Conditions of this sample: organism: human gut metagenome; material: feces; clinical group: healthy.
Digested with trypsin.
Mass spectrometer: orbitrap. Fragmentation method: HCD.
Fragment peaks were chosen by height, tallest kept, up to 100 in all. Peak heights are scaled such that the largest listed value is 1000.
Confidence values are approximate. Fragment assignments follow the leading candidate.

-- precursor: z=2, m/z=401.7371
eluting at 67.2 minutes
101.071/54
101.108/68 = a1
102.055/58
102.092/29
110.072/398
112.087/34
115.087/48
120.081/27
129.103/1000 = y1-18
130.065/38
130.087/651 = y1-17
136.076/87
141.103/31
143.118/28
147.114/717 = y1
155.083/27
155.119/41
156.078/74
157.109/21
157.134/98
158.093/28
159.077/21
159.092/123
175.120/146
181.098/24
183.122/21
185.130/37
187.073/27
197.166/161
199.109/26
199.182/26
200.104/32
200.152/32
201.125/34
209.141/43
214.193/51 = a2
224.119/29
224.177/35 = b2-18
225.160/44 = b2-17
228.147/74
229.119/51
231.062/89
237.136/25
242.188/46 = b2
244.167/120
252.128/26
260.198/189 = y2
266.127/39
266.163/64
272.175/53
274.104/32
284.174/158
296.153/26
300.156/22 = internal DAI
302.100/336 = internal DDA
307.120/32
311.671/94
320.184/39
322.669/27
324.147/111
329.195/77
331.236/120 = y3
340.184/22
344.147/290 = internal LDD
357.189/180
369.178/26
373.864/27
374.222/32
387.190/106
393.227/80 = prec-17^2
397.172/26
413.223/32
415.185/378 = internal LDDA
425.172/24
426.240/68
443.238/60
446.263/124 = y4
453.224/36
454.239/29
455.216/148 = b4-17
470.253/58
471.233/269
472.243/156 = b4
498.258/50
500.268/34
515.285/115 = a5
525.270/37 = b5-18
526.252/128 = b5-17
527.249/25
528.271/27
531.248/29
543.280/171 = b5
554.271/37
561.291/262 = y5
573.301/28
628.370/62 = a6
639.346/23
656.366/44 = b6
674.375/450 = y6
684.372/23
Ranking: {"KLDDAIK": 0.50, "KIDDALK": 0.50}
Measured neutral mass: 801.460 Da